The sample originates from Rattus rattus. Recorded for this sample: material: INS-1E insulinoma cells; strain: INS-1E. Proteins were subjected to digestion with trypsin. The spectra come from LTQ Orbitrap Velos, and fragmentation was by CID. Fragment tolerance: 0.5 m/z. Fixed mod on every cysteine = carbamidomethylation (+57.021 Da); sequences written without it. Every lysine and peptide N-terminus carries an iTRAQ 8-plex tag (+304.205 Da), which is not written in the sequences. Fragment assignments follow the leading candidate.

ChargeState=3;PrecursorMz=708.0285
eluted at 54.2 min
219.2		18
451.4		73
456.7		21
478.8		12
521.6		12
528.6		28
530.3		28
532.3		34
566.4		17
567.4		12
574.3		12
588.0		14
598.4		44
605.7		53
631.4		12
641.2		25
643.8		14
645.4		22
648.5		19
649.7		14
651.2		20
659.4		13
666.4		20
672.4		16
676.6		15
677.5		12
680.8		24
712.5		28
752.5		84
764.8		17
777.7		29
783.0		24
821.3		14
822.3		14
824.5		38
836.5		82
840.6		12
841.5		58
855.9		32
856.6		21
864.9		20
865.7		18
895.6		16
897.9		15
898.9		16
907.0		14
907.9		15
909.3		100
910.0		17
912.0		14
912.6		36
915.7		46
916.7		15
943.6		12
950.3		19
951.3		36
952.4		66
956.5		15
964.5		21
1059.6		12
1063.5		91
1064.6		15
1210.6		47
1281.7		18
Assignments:
y1	451.4
y6++	530.3
b7++	532.3
b2	566.4
y2	598.4
b8++	605.7
y3	712.5
y4-NH3	824.5
b12++	836.5
y4	841.5
y5	912.6
b6	964.5
y6	1059.6
b7	1063.5
b7 isotope	1064.6
b8	1210.6
b9	1281.7
Possible peptides:
1) TCVAP(+15.99)DVFAENM(+15.99)K - 40%